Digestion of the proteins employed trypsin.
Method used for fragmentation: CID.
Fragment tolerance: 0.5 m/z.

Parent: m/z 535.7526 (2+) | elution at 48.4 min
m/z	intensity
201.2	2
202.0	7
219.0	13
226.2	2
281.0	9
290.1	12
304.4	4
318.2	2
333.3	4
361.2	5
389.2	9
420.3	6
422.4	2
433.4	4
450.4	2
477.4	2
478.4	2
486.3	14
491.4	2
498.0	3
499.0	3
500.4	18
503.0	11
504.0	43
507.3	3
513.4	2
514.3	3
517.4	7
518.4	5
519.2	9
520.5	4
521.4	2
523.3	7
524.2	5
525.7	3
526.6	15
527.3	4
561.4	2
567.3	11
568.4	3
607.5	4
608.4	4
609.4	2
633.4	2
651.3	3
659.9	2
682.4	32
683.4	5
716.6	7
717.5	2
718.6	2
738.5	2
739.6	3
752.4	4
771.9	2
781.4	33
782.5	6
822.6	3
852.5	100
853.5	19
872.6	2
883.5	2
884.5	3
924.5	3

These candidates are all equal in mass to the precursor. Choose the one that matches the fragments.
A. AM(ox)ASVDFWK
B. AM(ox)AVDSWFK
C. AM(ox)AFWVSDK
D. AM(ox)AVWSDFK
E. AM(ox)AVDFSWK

E.

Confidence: 0.99
Assigned peaks: 219.0 = b2, 290.1 = b3, 333.3 = y2, 389.2 = b4, 420.3 = y3, 486.3 = b5-H2O, 500.4 = y8++, 526.6 = prec-H2O++, 567.3 = y4, 568.4 = y4 13C, 633.4 = b6-H2O, 651.3 = b6, 682.4 = y5, 683.4 = y5 13C, 738.5 = b7, 781.4 = y6, 782.5 = y6 13C, 852.5 = y7, 853.5 = y7 13C, 924.5 = b8